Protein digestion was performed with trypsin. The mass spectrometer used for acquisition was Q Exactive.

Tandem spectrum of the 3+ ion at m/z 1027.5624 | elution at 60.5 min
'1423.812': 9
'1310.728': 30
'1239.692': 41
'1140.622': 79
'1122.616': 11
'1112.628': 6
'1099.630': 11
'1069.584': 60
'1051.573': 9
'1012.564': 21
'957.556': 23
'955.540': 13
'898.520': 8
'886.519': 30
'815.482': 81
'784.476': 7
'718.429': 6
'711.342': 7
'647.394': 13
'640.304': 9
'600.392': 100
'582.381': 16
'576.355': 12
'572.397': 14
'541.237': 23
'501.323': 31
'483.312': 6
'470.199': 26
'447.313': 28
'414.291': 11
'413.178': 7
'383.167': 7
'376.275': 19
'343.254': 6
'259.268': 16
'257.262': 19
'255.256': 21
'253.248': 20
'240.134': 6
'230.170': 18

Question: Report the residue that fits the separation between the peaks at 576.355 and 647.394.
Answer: The difference is 71.039, which corresponds to alanine (A), residue mass 71.037.

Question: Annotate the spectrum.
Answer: y1+ at 376.275, y2+ at 447.313, y3+ at 576.355, y4+ at 647.394, y5+ at 718.429, y6+ at 815.482, y7+ at 886.519, y8+ at 957.556, y10+ at 1099.630, b1+ at 343.254, b2+ at 414.291, b3+ at 501.323, b4+ at 600.392, b6+ at 784.476, b8+ at 898.520, b9+ at 955.540, b10+ at 1012.564, b11+ at 1069.584, b12+ at 1140.622, b13+ at 1239.692, b14+ at 1310.728, b15+ at 1423.812, b3-H2O+ at 483.312, b4-H2O+ at 582.381, b11-H2O+ at 1051.573, b12-H2O+ at 1122.616, a4+ at 572.397, a12+ at 1112.628, int AAP at 240.134, int PSGGGG at 413.178, cleaved tag at 230.170

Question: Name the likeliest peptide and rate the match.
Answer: [+229.1629]-LASVPSGGGGGAVALSAASGGGAAAAAPAAEAK[+229.1629]
Estimated confidence: near certain, 99%

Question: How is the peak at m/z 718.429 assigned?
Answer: At m/z 718.429: y5+, corresponding to the last 5 residues (AAEAK), charge 1+.

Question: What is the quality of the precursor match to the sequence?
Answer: Since the calculated m/z is 1027.5629, the error works out to -0.5 ppm.